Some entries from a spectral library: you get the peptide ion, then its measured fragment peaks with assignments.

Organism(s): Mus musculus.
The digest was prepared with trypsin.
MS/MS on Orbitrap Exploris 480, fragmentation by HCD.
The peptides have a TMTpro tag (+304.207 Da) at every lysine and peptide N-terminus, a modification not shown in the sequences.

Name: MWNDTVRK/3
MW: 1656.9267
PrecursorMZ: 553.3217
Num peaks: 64
136.077 125
159.093 202 W immonium
230.172 475
233.183 111
256.168 151
305.216 662 cleaved tag
354.694 241
363.699 104
375.238 114
388.291 254
390.214 124
399.219 175
404.276 434 y4²⁺
418.302 176
436.259 609 b1
451.324 642 y1
565.368 118
584.884 179
590.400 321 y2-NH3
613.325 376
622.339 128 b2
636.405 160
647.406 132
651.421 147
652.424 234
666.419 134
736.384 113 b3
748.414 279
748.912 296
749.410 614
751.416 598
751.917 698
851.411 448 b4
1063.508 108
1065.504 110
1066.507 151
1068.517 139
1069.519 144
1070.520 267
1222.698 151 y7
1272.658 121
1316.657 106
1319.647 158
1320.647 181
1326.668 167
1328.678 127
1330.683 258
1332.682 139
1333.679 432
1335.673 461
1337.670 750
1339.675 517
1341.692 172
1343.691 619
1345.703 731
1347.711 999
1349.710 666
1363.672 137
1366.675 106
1371.692 138
1373.696 194
1375.704 134
1377.709 115
1378.709 120
Assignment confidence: 98%

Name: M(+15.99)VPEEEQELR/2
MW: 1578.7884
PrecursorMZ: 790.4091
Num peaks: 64
158.094 52 y1-NH3
175.121 307 y1
227.104 37
230.172 87
233.182 46
271.179 37 y2-NH3
276.219 59
288.206 259 y2
305.217 64 cleaved tag
356.148 51 int(PEE)
360.260 40
388.255 152
417.250 39 y3
433.313 187
441.213 58
452.253 105 b1
453.174 45
459.328 57
485.192 50 int(PEEE)
487.325 166 b2-CH4SO
523.329 46 a2
545.309 178 y4
551.323 138 b2
595.240 36
661.272 38
674.352 152 y5
713.420 36 b4-CH4SO
715.391 98
728.363 44
742.295 47 int(PEEEQE)
758.409 999 precursor-CH4SO²⁺
782.899 51
803.397 106 y6
842.466 73 b5-CH4SO
857.408 82
958.419 40
986.451 92
997.469 61
1012.467 45 y8-NH3
1027.480 131
1029.493 379 y8
1111.532 54 y9-NH3
1128.563 122 y9
1211.602 47
1228.614 69 b8-CH4SO
1269.641 36
1284.636 56
1286.651 67
1337.646 58
1338.647 62
1343.668 75
1353.672 105
1354.676 337
1355.673 429
1358.684 365
1359.688 429
1360.692 511
1388.691 36
1408.665 34
1418.676 54
1419.679 76
1422.693 59
1423.687 75
1425.693 68
Assignment confidence: 99%

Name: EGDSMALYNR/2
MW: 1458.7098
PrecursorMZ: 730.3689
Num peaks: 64
136.077 141 Y immonium
157.073 19
158.094 57 y1-NH3
175.121 287 y1
230.173 111
249.162 26
255.111 38
272.138 110 y2-NH3
278.116 19 int(YN)
289.165 58 y2
290.120 22 int(SMA)
305.217 38 cleaved tag
403.692 20
406.266 35 a1
412.697 21
418.176 56
434.261 90 b1
435.203 68 y3-NH3
452.229 47 y3
462.169 19
548.287 27 y4-NH3
565.314 42 y4
573.202 24
606.311 164 b3
636.352 54 y5
693.344 131 b4
721.858 32 precursor-NH3²⁺
767.393 63 y6
796.389 43 a5
806.373 27 b5-H2O
824.384 149 b5
836.416 19 y7-H2O
837.402 34 y7-NH3
854.427 748 y7
864.406 20
867.431 22 a6
895.423 310 b6
951.444 20 y8-H2O
952.428 45 y8-NH3
969.453 19 y8
1008.508 153 b7
1026.477 195 y9
1155.522 33
1171.569 25 b8
1212.545 23
1227.555 19
1230.567 121
1281.572 73
1282.567 80
1284.583 52
1285.583 124
1286.584 177
1287.586 198
1297.597 89
1298.595 229
1299.593 292
1302.604 472
1303.606 719
1304.610 999
1328.590 21
1329.594 42
1330.597 51
1331.599 66
1334.614 42
Assignment confidence: 99%

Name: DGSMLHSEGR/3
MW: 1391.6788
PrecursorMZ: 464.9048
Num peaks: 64
120.070 34
143.083 22
156.078 34
158.094 96 y1-NH3
166.063 46
172.110 42
173.094 23
175.121 263 y1
189.089 34 int(SE-CO)
197.105 22 int(HS-CO)
215.116 126 y2-NH3
217.084 57 int(SE)
223.158 32 int(LH-CO)
225.100 140 int(HS)
230.172 34
232.143 434 y2
234.126 24
251.153 59 int(LH)
284.138 141 y5-H2O²⁺
293.143 302 y5²⁺
298.136 22
305.217 41 cleaved tag
306.123 24
322.190 22
322.243 27
326.149 29
332.167 23 int(SML)
344.160 30 y3-NH3
349.686 36 y6²⁺
354.144 22 int(HSE)
361.186 112 y3
395.171 21
403.302 519
413.182 29
418.208 22
420.245 118 b1
428.192 29
430.209 33 y4-H2O
431.192 45 y4-NH3
448.219 999 y4
451.324 30
458.204 48
477.267 180 b2
525.246 40
536.305 217 a3
546.289 158 b3-H2O
563.297 37
564.300 928 b3
567.269 73 y5-H2O
568.251 73 y5-NH3
585.279 849 y5
619.344 27
649.335 30
667.346 338 a4
677.331 114 b4-H2O
680.353 25 y6-H2O
695.342 649 b4
698.364 209 y6
780.432 78 a5
808.427 216 b5
829.408 69 y7
916.441 33 y8
973.461 131 y9
1088.492 64
Assignment confidence: 99%